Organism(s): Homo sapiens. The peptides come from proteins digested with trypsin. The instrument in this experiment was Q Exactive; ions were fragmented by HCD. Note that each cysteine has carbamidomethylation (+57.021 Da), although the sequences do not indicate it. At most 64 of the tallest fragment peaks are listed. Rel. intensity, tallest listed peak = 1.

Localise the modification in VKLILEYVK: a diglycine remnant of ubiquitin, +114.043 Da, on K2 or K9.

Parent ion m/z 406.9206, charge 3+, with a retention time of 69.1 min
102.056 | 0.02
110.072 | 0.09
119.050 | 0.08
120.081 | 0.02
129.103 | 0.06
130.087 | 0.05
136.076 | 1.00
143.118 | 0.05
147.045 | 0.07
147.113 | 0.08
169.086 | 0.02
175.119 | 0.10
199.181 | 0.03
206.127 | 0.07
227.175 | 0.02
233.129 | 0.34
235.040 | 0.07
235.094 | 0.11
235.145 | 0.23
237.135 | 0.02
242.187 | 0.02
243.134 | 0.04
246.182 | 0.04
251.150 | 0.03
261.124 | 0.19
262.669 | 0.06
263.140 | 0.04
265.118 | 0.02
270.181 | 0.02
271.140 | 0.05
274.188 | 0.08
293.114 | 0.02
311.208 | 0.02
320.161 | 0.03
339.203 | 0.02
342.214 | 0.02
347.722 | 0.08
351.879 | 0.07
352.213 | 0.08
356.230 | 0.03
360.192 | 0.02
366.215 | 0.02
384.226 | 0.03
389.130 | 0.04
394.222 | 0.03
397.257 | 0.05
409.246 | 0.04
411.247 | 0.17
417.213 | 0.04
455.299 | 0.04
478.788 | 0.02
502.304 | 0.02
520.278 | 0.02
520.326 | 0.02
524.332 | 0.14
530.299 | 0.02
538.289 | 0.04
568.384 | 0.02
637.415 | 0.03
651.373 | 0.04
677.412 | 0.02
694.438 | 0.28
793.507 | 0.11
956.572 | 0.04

Site: K2. Peptide: VK(+114.04)LILEYVK. The assignment to K2 agrees with y1 at 147.113, y2 at 246.182 and y3 at 409.246, while the assignment to K9 does not.

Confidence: high, 99%
Identified fragments: 136.08 = Imm-Y; 147.11 = y1; 129.10 = y1-H2O; 130.09 = y1-NH3; 246.18 = y2; 409.25 = y3; 455.30 = b3; 538.29 = y4; 651.37 = y5; 568.38 = b4; 520.28 = y4-H2O; 342.21 = b2; 102.06 = Imm-E
Probably co-isolated: YPYVGILHVR, charge 3, m/z 406.23; its peaks: 175.12 = y1; 261.12 = b2; 274.19 = y2; 411.25 = y3; 524.33 = y4; 637.42 = y5; 694.44 = y6; 793.51 = y7; 956.57 = y8